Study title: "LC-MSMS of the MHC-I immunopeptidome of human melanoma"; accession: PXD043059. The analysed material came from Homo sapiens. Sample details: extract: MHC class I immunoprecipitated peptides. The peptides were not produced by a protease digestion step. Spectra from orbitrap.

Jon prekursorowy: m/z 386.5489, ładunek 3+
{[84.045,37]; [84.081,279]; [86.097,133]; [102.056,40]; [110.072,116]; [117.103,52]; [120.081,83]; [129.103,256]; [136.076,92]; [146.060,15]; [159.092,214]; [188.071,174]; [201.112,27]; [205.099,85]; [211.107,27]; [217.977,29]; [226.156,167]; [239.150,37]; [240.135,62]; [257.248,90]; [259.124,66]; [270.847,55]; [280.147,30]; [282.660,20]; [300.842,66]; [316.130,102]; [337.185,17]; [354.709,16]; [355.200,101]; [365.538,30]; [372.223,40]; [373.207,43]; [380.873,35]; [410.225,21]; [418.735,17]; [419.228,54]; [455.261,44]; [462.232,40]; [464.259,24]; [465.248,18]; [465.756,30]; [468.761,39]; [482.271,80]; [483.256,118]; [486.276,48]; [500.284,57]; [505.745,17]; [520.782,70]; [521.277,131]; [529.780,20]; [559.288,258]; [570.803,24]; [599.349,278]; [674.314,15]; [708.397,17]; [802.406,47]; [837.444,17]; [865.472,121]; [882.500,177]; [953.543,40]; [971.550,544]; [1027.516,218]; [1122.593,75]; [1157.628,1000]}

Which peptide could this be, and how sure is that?
VQKKDPKEW (prob. 0.99)

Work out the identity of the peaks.
1157.628 precursor, 84.081 immonium K-NH3, 599.349 b(5), 559.288 y(4), 159.092 immonium W, 521.277 y(8)-NH3^2, 316.130 y(2)-H2O, 355.200 internal-PKE, 205.099 y(1), 520.782 y(8)-H2O^2, 500.284 internal-QKKD, 802.406 y(6), 953.543 b(8), 372.223 internal-KKD, 102.056 immonium E, 462.232 y(3), 468.761 b(8)-NH3^2, 84.045 immonium E-H2O, 380.873 precursor-NH3^3, 280.147 y(4)^2, 465.756 y(7)^2, 211.107 b(2)-NH3, 529.780 y(8)^2, 337.185 internal-PKE-H2O, 674.314 y(5)

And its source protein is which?
Melanoma-associated antigen D2 (MAGED2, Q9UNF1), residues 463 to 471.

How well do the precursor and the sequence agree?
The m/z calculates to 386.5486, so the error is +0.7 ppm.

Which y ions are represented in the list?
y1, y3, y4, y5, y6, y7 and y8.